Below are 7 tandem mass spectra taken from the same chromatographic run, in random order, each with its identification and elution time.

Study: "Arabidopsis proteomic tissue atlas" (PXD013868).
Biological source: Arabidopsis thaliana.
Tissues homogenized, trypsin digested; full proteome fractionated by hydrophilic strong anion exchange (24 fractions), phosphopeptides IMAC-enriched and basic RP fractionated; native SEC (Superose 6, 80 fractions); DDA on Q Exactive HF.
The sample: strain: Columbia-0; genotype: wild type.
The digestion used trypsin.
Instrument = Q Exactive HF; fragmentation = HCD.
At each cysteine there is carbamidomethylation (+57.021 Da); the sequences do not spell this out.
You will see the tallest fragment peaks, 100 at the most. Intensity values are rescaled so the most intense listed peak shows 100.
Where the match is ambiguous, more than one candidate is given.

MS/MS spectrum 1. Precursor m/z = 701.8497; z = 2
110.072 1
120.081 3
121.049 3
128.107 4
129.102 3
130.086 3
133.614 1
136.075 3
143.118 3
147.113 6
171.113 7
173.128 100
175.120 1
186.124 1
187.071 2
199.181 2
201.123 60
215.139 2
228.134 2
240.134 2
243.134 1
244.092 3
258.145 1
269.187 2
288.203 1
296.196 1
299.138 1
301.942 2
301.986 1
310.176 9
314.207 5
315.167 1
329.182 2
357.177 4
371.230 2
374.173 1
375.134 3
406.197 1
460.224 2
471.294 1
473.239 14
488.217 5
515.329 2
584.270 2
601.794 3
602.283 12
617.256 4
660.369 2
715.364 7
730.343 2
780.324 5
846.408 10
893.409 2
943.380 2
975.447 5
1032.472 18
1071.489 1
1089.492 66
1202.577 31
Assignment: SIIGGEMLEYYK (0.99)
Peak labels:
129.102  y1-H2O
130.086  y1-NH3
136.075  imm Y
143.118  internal IG-CO
147.113  y1
171.113  internal IG
173.128  a2
187.071  internal GE
201.123  b2
215.139  internal LE-CO
228.134  internal IGG
243.134  internal LE
244.092  internal GGE
296.196  b3-H2O
310.176  y2
314.207  b3
357.177  internal IGGE
371.230  b4
374.173  internal EML
375.134  internal GGEM
406.197  internal LEY
473.239  y3
584.270  y4-H2O
601.794  y10++
602.283  y4
715.364  y5
846.408  y6
975.447  y7
1032.472  y8
1071.489  y9-H2O
1089.492  y9
1202.577  y10
RT: 88.0 min

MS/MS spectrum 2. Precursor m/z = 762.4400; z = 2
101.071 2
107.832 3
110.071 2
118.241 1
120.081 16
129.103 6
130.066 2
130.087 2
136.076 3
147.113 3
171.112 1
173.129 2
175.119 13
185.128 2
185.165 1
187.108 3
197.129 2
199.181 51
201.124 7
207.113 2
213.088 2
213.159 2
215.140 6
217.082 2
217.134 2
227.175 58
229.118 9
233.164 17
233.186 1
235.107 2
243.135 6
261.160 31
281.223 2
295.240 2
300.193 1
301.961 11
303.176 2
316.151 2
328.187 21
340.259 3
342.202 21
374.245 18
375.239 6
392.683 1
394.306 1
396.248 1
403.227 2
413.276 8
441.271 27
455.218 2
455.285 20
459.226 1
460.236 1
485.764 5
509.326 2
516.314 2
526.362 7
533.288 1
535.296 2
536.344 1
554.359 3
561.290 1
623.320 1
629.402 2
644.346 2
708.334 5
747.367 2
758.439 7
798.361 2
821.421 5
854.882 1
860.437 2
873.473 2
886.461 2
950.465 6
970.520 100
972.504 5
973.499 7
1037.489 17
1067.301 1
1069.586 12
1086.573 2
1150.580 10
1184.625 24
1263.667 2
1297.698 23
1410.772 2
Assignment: ILLDVPDEILIDR (0.99)
Peak labels:
175.119  y1
197.129  internal VP
199.181  a2
201.124  internal LD-CO
213.088  internal PD
215.140  internal EI-CO
227.175  b2
229.118  internal LD
243.135  internal EI
328.187  internal LDV
340.259  b3
342.202  internal LLD
403.227  y3
441.271  internal LLDV
455.285  b4
485.764  y8++
516.314  y4
526.362  a5
535.296  y9++
536.344  b5-H2O
554.359  b5
629.402  y5
758.439  y6
873.473  y7
970.520  y8
1069.586  y9
1184.625  y10
1297.698  y11
1410.772  y12
RT: 107.6 min

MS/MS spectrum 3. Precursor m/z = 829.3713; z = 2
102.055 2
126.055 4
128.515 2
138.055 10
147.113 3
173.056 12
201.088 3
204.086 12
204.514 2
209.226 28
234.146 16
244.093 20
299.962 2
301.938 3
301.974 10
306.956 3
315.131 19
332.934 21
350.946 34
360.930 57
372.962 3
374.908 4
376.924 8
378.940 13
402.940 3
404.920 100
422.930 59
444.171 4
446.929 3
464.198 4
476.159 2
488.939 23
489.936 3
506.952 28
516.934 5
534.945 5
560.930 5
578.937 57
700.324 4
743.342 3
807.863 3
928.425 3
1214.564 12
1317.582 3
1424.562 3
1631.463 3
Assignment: [Carbamyl]-EAAEGTQVEHVDDSK (0.90)
Peak labels:
102.055  imm E
147.113  y1
173.056  b1
234.146  y2
244.093  b2
315.131  b3
444.171  b4
464.198  y4
700.324  y6
743.342  y14++
928.425  y8
1214.564  y11
RT: 39.7 min

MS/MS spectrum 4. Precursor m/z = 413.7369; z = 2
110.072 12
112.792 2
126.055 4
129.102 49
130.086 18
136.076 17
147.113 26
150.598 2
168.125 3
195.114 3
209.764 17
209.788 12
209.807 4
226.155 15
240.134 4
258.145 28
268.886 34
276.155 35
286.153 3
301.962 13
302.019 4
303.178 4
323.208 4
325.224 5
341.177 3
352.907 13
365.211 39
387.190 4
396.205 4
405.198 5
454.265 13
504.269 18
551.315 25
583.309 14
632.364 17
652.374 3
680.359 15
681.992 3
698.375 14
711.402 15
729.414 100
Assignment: PPKVEEK (0.99)
Peak labels:
129.102  y1-H2O
130.086  y1-NH3
147.113  y1
195.114  b2
226.155  internal PK
258.145  y2-H2O
276.155  y2
323.208  b3
325.224  internal PKV
365.211  y6++
387.190  y3-H2O
405.198  y3
454.265  internal PKVE
504.269  y4
551.315  b5
583.309  internal PKVEE
632.364  y5
680.359  b6
711.402  y6-H2O
729.414  y6
RT: 36.0 min

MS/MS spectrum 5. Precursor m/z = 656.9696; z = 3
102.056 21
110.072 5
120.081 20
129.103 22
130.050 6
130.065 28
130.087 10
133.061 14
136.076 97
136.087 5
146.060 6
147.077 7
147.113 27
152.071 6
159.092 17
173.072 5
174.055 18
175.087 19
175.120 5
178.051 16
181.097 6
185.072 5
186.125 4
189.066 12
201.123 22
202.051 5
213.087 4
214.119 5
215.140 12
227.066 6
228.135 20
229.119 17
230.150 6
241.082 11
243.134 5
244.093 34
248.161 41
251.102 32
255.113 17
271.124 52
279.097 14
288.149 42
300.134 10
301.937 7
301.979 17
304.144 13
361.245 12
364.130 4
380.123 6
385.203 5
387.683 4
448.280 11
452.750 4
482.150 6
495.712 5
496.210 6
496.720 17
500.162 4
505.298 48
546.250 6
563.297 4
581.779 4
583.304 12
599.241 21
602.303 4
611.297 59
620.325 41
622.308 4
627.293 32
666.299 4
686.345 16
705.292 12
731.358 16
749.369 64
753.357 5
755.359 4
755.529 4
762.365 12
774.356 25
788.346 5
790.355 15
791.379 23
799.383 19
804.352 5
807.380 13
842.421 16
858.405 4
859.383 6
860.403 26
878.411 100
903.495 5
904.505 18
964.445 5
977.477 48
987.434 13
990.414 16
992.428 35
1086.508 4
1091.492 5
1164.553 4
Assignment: MRPPEYW[Dioxidation]VEEDGSITK (0.90)
Peak labels:
102.056  imm E
129.103  y1-H2O
130.087  y1-NH3
136.076  imm Y
147.113  y1
159.092  imm W
201.123  internal SI
215.140  internal IT
229.119  internal VE
230.150  y2-H2O
248.161  y2
271.124  b2-NH3
288.149  b2
361.245  y3
385.203  b3
387.683  b6++
448.280  y4
496.720  b7++
505.298  y5
546.250  b8++
583.304  a5
611.297  b5
620.325  y6
666.299  b10-H2O++
705.292  internal PPEYW[Dioxidation]
731.358  y7-H2O
749.369  y7
774.356  b6
804.352  internal PPEYW[Dioxidation]V
860.403  y8-H2O
878.411  y8
977.477  y9
992.428  b7
1091.492  b8
RT: 72.8 min

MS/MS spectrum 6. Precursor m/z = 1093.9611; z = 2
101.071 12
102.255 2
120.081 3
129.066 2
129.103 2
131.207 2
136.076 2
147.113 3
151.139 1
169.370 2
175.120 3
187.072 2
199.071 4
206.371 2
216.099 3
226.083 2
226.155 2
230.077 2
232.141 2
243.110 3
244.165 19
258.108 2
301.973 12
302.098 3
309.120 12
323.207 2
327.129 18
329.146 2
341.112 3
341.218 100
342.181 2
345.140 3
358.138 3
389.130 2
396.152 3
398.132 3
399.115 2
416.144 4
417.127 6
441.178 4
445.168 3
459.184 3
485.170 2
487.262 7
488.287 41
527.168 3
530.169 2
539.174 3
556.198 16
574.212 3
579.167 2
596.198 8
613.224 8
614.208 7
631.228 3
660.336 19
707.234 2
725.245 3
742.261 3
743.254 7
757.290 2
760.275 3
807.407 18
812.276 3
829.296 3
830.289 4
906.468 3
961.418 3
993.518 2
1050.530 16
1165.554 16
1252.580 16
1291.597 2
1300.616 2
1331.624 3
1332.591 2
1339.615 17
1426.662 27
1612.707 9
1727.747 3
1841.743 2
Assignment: ESENDGESSSN[Deamidated]GSVFGDFPPK (0.99)
Peak labels:
120.081  imm F
129.103  y1-H2O
147.113  y1
187.072  internal GE
199.071  b2-H2O
226.155  y2-H2O
230.077  internal ND
244.165  y2
302.098  internal DGE
323.207  y3-H2O
341.218  y3
342.181  internal FPP
389.130  internal DGES
416.144  internal ENDG
488.287  y4
614.208  b6-H2O
660.336  y6
743.254  b7-H2O
807.407  y7
830.289  b8-H2O
906.468  y8
993.518  y9
1050.530  y10
1165.554  y11
1252.580  y12
1339.615  y13
1426.662  y14
1612.707  y16
1727.747  y17
RT: 83.0 min

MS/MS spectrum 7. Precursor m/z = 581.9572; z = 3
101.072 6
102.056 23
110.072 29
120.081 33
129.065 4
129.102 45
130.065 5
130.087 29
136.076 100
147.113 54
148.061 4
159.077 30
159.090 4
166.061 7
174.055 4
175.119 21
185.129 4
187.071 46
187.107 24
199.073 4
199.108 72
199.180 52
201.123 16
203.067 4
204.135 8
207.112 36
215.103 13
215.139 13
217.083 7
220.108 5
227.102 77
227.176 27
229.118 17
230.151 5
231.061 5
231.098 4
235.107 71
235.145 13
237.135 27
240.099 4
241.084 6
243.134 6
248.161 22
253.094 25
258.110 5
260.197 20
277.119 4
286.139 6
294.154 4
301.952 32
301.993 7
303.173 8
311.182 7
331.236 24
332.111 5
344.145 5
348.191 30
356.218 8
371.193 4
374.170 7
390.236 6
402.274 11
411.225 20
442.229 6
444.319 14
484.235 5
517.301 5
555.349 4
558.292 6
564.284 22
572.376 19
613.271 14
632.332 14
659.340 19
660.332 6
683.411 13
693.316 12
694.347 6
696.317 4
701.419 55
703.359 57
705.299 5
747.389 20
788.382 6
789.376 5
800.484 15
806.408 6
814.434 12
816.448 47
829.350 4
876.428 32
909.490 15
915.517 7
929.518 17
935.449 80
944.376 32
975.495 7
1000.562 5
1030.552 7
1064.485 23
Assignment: VHGW[Trp->Kynurenin]ETDDVEQIAIK (0.90)
Peak labels:
101.072  imm Q
102.056  imm E
110.072  imm H
129.102  y1-H2O
130.087  y1-NH3
147.113  y1
159.090  imm W
237.135  b2
260.197  y2
294.154  b3
331.236  y3
332.111  internal TDD
344.145  internal DVE
371.193  internal EQI
442.229  internal EQIA
444.319  y4
484.235  b4
555.349  y5-NH3
572.376  y5
613.271  b5
683.411  y6-H2O
696.317  b6-H2O
701.419  y6
800.484  y7
829.350  b7
915.517  y8
944.376  b8
1030.552  y9
RT: 68.8 min